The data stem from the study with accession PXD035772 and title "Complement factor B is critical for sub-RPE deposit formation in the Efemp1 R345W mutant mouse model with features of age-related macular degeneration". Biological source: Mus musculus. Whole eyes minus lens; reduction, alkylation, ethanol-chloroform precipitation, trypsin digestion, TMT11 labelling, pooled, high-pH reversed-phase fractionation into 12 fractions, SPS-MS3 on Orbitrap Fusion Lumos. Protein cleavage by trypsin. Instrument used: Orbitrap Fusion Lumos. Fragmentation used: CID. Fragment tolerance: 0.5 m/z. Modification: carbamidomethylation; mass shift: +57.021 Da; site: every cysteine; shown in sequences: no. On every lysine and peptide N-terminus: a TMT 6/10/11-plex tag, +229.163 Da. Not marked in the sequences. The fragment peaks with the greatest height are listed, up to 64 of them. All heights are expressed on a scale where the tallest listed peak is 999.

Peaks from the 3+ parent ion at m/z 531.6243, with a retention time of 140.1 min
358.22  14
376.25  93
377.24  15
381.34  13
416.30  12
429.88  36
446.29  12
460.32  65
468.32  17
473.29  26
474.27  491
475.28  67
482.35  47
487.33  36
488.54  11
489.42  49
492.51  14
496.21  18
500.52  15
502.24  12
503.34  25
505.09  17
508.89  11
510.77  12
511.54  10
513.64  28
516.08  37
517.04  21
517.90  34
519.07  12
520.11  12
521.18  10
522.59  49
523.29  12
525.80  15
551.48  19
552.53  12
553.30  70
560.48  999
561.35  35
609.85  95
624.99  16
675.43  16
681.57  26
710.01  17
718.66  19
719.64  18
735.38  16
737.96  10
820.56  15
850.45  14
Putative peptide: EDLRDTFAALGR (0.99)
Calculated monoisotopic mass: 1591.8521 Da
Explained intensity: 60%
Protein: Myosin regulatory light chain 10 (Myl10, Q62082)
Residues: 83-94
Organism: Mus musculus
Neutral mass: 1591.851 Da
Interpreted peaks:
* 429.88 = b5²⁺
* 474.27 = b2
* 475.28 = b2 isotope
* 487.33 = y5
* 560.48 = y10²⁺
* 681.57 = b10²⁺